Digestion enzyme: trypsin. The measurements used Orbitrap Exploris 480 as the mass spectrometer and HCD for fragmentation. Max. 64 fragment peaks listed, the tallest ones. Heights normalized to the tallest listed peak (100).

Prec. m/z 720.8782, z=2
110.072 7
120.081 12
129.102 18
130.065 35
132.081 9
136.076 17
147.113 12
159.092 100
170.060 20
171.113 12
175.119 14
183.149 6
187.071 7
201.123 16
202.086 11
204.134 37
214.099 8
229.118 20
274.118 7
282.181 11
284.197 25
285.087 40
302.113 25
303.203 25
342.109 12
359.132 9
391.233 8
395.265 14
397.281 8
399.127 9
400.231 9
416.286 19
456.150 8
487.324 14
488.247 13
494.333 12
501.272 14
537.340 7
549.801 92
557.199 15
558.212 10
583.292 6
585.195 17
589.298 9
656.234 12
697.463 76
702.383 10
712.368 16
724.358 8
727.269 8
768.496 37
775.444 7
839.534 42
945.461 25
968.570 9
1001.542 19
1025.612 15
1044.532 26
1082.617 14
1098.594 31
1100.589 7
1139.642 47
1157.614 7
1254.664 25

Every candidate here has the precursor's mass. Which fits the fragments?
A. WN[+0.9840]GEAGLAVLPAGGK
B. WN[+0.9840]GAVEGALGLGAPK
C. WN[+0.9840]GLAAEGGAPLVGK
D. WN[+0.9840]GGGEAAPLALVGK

It's D: WN[+0.9840]GGGEAAPLALVGK. Tally of matched b and y ions: 7 for A, 6 for B, 9 for C and 14 for D.

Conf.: 99%
Matched peaks: {"129.102": "y1-H2O", "147.113": "y1", "159.092": "immonium W", "187.071": "internal GE", "204.134": "y2", "274.118": "a2", "282.181": "internal APL", "284.197": "internal ALV", "285.087": "b2-NH3", "302.113": "b2", "303.203": "y3", "342.109": "b3-NH3", "359.132": "b3", "395.265": "internal PLAL", "397.281": "internal LALV", "399.127": "b4-NH3", "416.286": "y4", "456.150": "b5-NH3", "487.324": "y5", "494.333": "internal PLALV", "585.195": "b6-NH3", "656.234": "b7-NH3", "697.463": "y7", "712.368": "p-NH3²⁺", "727.269": "b8-NH3", "768.496": "y8", "839.534": "y9", "968.570": "y10", "1082.617": "y12", "1139.642": "y13", "1254.664": "y14"}